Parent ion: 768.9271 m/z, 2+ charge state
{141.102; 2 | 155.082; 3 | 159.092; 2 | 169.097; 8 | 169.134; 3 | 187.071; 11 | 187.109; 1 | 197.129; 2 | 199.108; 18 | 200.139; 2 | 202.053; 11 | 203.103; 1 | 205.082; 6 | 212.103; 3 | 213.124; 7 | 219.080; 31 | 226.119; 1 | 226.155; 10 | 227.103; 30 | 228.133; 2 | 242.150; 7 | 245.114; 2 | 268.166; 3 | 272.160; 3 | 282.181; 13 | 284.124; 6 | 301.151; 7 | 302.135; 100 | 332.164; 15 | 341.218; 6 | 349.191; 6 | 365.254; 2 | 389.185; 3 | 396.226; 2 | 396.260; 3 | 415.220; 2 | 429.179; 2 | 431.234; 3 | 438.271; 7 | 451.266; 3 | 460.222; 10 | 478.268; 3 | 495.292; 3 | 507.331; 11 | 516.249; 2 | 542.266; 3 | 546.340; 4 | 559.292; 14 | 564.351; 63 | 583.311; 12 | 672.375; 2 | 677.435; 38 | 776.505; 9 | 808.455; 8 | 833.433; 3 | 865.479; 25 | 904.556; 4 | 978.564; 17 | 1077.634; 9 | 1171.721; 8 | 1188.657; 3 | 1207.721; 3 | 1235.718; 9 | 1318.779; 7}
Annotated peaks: {"y2 +EG": 205.082, "y3 +P": 302.135, "y4 +L": 415.220, "y6 +PA": 583.311, "y8 +PK": 808.455, "y9 +G": 865.479, "y10 +L": 978.564, "y11 +V": 1077.634, "y13 +LQ": 1318.779, "b2 +AM(+15.99)": 219.080, "b3 +L": 332.164, "b4 +Q": 460.222, "b5 +V": 559.292, "b6 +L": 672.375, "b12": 1235.718, "y2-18": 187.071, "y3-18": 284.124, "y12-17": 1188.657, "b2-64": 155.082, "b3-64": 268.166, "b4-64": 396.226, "b5-64": 495.292, "b5-17": 542.266, "b12-64": 1171.721, "a12": 1207.721, "internal PA-28": 141.102, "internal PA": 169.097, "internal PE-28": 199.108, "internal QV-28": 200.139, "internal PK": 226.155, "internal PE": 227.103, "internal QV": 228.133, "internal LQ": 242.150, "internal PAL": 282.181, "internal LQV": 341.218, "internal M(+15.99)LQ": 389.185, "internal LGPK": 396.260, "internal PKPAL": 507.331}
Best match: AM(+15.99)LQVLGPKPALPEG [99%]
Mods: oxidation on M2; Error: +1.0 ppm; Bond coverage: 10 of 14; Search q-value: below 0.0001

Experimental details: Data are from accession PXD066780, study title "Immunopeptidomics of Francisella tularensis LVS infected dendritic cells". Measurement was carried out with no protease digestion. The spectra were recorded on Q Exactive.